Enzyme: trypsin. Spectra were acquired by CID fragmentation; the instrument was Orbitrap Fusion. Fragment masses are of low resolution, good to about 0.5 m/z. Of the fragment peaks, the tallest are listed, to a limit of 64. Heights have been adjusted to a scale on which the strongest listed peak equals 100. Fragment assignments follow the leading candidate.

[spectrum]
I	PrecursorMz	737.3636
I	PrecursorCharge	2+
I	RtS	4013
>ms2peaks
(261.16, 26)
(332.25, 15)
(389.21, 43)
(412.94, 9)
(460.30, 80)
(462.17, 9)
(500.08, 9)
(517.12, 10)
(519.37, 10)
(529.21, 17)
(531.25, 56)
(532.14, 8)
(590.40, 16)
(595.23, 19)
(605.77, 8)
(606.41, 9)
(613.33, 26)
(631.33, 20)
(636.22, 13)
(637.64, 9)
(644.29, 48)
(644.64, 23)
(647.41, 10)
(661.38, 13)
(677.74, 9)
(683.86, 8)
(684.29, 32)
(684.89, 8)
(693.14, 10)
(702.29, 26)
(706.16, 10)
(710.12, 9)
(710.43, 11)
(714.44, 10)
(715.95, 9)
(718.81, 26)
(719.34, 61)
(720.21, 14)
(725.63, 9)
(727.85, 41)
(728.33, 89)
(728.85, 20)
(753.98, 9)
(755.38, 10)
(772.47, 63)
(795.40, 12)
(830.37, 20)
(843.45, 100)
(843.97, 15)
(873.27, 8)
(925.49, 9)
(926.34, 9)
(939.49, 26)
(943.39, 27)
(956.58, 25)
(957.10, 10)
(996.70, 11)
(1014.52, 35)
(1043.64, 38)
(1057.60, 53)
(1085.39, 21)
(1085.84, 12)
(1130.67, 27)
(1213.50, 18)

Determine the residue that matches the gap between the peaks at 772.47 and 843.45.
Spacing 70.98 -> alanine (A), residue mass 71.04.

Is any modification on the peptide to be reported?
No modifications to list.

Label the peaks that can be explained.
{"y3": 261.16, "y4": 332.25, "y5": 389.21, "y6": 460.30, "y7": 531.25, "y7+i": 532.14, "b8-H2O": 613.33, "b8": 631.33, "y8": 644.29, "b9-H2O": 684.29, "b9": 702.29, "prec-H2O^2": 728.33, "y9-NH3": 755.38, "y9": 772.47, "b10": 830.37, "y10": 843.45, "b11-H2O": 925.49, "y11-NH3": 939.49, "b11": 943.39, "y11": 956.58, "b12": 1014.52, "y12": 1043.64, "b13": 1085.39, "y13": 1130.67, "b15": 1213.50}

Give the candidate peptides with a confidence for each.
GGDGGSSLAQLAAGAGGK (99%)

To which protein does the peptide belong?
Eukaryotic translation initiation factor 3 subunit G (AB1Y20_009192, A0AB34K1G2), residues 173 to 190.